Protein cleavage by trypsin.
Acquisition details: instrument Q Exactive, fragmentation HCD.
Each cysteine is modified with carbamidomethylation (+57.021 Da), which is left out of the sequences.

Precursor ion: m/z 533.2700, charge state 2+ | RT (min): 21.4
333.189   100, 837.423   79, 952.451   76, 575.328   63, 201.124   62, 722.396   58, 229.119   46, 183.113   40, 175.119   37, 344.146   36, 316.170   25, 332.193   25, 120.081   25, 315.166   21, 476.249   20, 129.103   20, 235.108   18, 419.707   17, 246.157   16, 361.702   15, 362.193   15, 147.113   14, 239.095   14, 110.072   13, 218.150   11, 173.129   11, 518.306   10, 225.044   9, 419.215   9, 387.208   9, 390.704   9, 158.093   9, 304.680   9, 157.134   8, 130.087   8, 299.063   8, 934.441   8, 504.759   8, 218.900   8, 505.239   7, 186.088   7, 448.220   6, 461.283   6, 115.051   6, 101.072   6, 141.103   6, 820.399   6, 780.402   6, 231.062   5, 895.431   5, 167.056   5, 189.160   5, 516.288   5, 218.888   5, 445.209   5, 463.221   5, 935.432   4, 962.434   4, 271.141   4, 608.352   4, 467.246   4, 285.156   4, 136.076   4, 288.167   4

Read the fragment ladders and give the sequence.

The precursor is at m/z 533.2700, its charge is 2+, and its neutral mass is 1064.525 Da.

With water plus a proton (19.018) as the starting point, the y ladder from the C-terminus reads:
y1 175.119: +156.101 = R
y2 246.157: +71.038 = A
y3 333.189: +87.032 = S
y 575.328: +242.139 = maybe E + L/I, or K + N; order not shown
y 722.396: +147.068 = F
y 837.423: +115.027 = D
y 952.451: +115.028 = D
From: last y ion; to: whole peptide (MH+); difference: 113.08 = L/I

From a start of one proton (1.007), the b ions read from the N-terminal end:
b2 229.119: +228.112 = maybe D + L/I, or E + V, or M + P; order not shown
b3 344.146: +115.027 = D

Together the steps give LDDF{242.139}SAR, with each open stretch written as its mass. L is written for L/I.

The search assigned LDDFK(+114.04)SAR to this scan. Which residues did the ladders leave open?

Gap 242.139 -> K(+114.04) (242.138)
The whole peptide comes to 1064.525 Da, against 1064.525 measured.

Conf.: 99%
Fragment assignments: 333.19: y3, 837.42: y6, 952.45: y7, 575.33: y4, 201.12: a2, 722.40: y5, 229.12: b2, 175.12: y1, 344.15: b3, 120.08: Imm-F, 246.16: y2, 361.70: y5^2, 419.22: y6^2, 158.09: y1-NH3, 934.44: y7-H2O, 505.24: internal-DFK(+114.04), 231.06: internal-DD, 935.43: y7-NH3, 288.17: y4^2